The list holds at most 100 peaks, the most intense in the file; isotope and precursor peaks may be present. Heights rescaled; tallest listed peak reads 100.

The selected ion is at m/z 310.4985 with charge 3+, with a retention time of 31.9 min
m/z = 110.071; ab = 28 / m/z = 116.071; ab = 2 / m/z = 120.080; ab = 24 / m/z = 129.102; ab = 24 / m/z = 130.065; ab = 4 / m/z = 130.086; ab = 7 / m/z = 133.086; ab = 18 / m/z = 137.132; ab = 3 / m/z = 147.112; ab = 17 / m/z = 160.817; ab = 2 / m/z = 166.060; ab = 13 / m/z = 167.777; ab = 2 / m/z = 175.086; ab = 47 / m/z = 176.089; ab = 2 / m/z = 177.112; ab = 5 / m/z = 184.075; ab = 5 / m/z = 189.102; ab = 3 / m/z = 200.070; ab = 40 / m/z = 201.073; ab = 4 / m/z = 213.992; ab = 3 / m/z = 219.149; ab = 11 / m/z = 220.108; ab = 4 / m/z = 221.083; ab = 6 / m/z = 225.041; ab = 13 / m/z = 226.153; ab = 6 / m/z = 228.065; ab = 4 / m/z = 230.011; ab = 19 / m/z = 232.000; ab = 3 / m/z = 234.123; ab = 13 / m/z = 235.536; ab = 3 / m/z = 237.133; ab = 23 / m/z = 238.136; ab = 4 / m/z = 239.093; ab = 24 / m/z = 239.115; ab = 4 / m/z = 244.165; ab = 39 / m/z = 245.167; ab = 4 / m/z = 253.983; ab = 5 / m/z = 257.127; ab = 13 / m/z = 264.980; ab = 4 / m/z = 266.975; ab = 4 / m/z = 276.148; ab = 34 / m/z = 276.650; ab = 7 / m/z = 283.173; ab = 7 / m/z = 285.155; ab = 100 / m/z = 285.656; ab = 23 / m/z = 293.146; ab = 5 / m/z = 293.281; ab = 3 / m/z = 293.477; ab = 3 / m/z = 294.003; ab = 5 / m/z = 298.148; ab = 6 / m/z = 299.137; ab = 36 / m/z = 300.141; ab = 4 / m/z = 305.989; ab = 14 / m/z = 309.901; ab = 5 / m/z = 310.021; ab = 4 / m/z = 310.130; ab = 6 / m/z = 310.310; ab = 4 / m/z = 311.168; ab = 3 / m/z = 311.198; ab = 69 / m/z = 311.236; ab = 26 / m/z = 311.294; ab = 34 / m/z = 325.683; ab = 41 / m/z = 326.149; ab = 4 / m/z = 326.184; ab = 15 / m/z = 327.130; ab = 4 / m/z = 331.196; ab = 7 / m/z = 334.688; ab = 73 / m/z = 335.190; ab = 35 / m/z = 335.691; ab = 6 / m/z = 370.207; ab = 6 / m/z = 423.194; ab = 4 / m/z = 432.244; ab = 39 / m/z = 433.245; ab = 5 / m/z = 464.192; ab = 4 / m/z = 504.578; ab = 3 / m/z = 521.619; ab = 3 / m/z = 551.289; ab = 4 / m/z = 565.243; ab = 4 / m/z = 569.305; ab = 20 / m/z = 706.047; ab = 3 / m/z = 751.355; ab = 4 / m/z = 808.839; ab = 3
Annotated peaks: 110.071 immonium H, 120.080 immonium F, 129.102 y1-18, 130.086 y1-17, 147.112 y1, 226.153 y2-18, 234.123 a2, 237.133 internal VH, 238.136 internal VH 13C, 239.115 internal HT, 244.165 y2, 245.167 y2 13C, 276.148 y5-18^2, 276.650 y5-18^2 13C, 285.155 y5^2, 285.656 y5^2 13C, 325.683 y6-18^2, 326.184 y6-18^2 13C, 331.196 y3, 334.688 y6^2, 335.190 y6^2 13C, 335.691 y6^2 13C2, 423.194 internal HTSP, 432.244 y4, 433.245 y4 13C, 551.289 y5-18, 569.305 y5
ID: NFVHTSPK (very strong)
Modified residues: none; Chemical formula: C42H64N12O12; Monoisotopic mass: 928.4767 Da; Mass error: -3.2 ppm; Share of listed intensity explained: 53%; Backbone bonds with an ion: 6 of 7; Protein: Interleukin-37 (IL37, Q9NZH6)

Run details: The sample comes from Homo sapiens. MS/MS fragmentation: HCD.